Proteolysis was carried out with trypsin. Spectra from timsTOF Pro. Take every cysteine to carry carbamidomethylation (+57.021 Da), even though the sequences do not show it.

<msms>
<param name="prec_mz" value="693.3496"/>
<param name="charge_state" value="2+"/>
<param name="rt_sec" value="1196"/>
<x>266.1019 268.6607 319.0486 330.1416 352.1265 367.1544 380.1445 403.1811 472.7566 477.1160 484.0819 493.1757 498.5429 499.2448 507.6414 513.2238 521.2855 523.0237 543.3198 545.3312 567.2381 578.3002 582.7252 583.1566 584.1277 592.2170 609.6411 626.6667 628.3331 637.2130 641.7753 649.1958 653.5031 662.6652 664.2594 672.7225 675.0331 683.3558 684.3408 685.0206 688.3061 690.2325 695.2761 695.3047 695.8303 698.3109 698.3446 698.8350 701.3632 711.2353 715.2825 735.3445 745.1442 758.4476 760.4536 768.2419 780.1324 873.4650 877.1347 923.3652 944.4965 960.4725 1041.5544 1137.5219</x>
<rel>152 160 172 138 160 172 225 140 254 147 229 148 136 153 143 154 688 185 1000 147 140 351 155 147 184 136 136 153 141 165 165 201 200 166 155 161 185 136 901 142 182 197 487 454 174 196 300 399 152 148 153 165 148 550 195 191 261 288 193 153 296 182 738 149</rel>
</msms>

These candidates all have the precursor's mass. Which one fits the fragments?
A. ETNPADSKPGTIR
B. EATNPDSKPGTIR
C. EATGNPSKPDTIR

The answer is A, ETNPADSKPGTIR. Matched b and y ions: 9 for A, 5 for B and 0 for C.

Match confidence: 99%
Annotation:
* 543.3198 = y(5)
* 758.4476 = y(7)
* 873.4650 = y(8)
* 944.4965 = y(9)
* 472.7566 = y(9)^2+
* 1041.5544 = y(10)
* 521.2855 = y(10)^2+
* 578.3002 = y(11)^2+
* 513.2238 = b(5)
* 715.2825 = b(7)
* 684.3408 = parent-H2O^2+
* 499.2448 = internal PADSK